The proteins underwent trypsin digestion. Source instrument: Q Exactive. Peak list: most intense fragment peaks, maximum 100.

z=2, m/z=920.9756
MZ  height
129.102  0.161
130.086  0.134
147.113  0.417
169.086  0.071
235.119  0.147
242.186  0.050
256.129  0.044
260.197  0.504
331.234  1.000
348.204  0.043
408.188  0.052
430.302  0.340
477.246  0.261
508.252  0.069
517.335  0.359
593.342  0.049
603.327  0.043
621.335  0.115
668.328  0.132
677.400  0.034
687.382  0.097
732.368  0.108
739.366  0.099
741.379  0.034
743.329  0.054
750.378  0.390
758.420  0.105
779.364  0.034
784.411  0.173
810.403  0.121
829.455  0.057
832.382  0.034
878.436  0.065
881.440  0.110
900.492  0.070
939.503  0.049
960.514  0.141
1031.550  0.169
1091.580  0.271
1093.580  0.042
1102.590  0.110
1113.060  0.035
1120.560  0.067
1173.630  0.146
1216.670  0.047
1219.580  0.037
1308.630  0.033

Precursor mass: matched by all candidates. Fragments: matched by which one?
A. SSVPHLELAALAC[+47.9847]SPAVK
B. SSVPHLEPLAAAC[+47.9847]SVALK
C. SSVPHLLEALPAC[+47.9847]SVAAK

Selected: B, SSVPHLEPLAAAC[+47.9847]SVALK.

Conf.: probable, 90%
Peak labels: 129.10 is y1-H2O, 130.09 is y1-NH3, 147.11 is y1, 235.12 is internal PH, 242.19 is y2-H2O, 256.13 is b3-H2O, 260.20 is y2, 331.23 is y3, 348.20 is internal PHL, 430.30 is y4, 477.25 is internal PHLE, 508.25 is b5, 517.34 is y5, 593.34 is a6, 603.33 is b6-H2O, 621.34 is b6, 668.33 is y6, 687.38 is internal PHLEPL, 732.37 is b7-H2O, 739.37 is y7, 750.38 is b7, 784.41 is y15(2+), 810.40 is y8, 881.44 is y9, 960.51 is b9, 1031.55 is b10, 1091.58 is y11, 1102.59 is b11, 1173.63 is b12